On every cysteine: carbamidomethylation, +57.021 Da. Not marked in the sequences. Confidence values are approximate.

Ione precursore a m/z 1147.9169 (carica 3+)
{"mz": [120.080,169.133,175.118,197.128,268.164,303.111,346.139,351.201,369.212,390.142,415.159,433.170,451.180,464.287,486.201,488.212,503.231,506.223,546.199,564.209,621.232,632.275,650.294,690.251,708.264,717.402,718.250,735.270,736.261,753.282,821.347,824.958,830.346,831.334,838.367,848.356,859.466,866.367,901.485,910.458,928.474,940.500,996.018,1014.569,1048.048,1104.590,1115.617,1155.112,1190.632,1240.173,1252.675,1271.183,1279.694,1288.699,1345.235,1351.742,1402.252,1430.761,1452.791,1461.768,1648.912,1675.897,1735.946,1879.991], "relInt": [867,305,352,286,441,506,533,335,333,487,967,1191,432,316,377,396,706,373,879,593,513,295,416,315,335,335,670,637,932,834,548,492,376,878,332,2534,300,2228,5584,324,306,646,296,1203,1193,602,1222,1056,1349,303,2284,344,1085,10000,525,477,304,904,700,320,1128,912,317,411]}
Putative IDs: {"Q[Deamidated]SFSMGNIPVATLSQGSSPVTVHTLPSGPQLFR": "almost certain, 99%"}
Chemical formula: C152H241N41O48S | Theoretical neutral mass: 3440.7398 Da | Organism: Homo sapiens | Measured neutral mass: 3440.729 Da | Order not shown by the fragments: Q1-S4, S14-Q15, G16-S17, P19-V20, P26-S27, G28-F32
Assigned peaks: imm(F) (120.080), int PV-CO (169.133), y1 (175.118), int PV (197.128), int PVA (268.164), int MGN (303.111), b3-H2O (346.139), int PVAT (369.212), int SMGN (390.142), b4-H2O (433.170), b4 (451.180), b5-H2O (564.209), b6-H2O (621.232), y6 (717.402), b7-H2O (735.270), b7-NH3 (736.261), b7 (753.282), y15(2+) (824.958), b8-H2O (848.356), y16-H2O(2+) (859.466), b8 (866.367), y8 (901.485), y18(2+) (940.500), y19-NH3(2+) (996.018), y9 (1014.569), y20(2+) (1048.048), y21(2+) (1104.590), y10 (1115.617), y22(2+) (1155.112), y23(2+) (1190.632), y24(2+) (1240.173), y11 (1252.675), y25-H2O(2+) (1279.694), y25(2+) (1288.699), y26(2+) (1345.235), y12 (1351.742), y27(2+) (1402.252), y28(2+) (1430.761), y13 (1452.791), y15 (1648.912), y16 (1735.946), y18 (1879.991)

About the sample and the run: The sample is from Homo sapiens. MS2 fragmentation method: HCD.